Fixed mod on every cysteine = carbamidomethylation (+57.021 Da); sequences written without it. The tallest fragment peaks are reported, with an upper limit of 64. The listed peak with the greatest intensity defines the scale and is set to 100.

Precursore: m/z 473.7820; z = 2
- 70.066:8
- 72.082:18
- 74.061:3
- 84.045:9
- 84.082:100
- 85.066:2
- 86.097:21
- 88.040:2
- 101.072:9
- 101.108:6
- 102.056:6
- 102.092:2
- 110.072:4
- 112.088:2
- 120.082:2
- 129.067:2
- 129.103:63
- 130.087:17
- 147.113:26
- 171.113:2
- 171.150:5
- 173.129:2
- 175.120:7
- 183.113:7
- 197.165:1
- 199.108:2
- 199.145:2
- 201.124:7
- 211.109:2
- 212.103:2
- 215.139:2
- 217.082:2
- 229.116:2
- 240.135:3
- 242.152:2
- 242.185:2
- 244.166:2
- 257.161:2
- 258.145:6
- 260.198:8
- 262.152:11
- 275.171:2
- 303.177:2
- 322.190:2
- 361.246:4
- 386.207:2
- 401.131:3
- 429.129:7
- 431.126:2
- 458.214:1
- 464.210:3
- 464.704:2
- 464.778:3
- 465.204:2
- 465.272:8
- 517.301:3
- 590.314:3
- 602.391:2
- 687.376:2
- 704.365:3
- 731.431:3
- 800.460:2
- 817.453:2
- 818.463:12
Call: KSEIQTLK [99%]
PTMs: none
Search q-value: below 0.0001
Source protein: E3 ubiquitin/ISG15 ligase TRIM25 (TRIM25, Q14258)
Species: Homo sapiens
Precursor neutral mass: 945.549 Da
Order taken from the database: I4-Q5
What each peak is: y1 at 147.11 | y2 at 260.20 | y3 at 361.25 | y5 at 602.39 | y6 at 731.43 | y7 at 818.46 | b6 at 687.38 | b7 at 800.46 | y1-H2O at 129.10 | y1-NH3 at 130.09 | y2-H2O at 242.19 | b2-NH3 at 199.11 | a1 at 101.11 | parent-H2O++ at 464.78 | parent-NH3++ at 465.27 | imm(T) at 74.06 | imm(E-H2O) at 84.05 | imm(K-NH3) at 84.08 | imm(L/I) at 86.10 | imm(Q) at 101.07 | imm(E) at 102.06

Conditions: The sample originates from Homo sapiens. Recorded for this sample: treatment: vehicle (DMSO); time: 7 h; method: label-free. Peptides were produced with trypsin as the protease. The peptide ions were fragmented by HCD.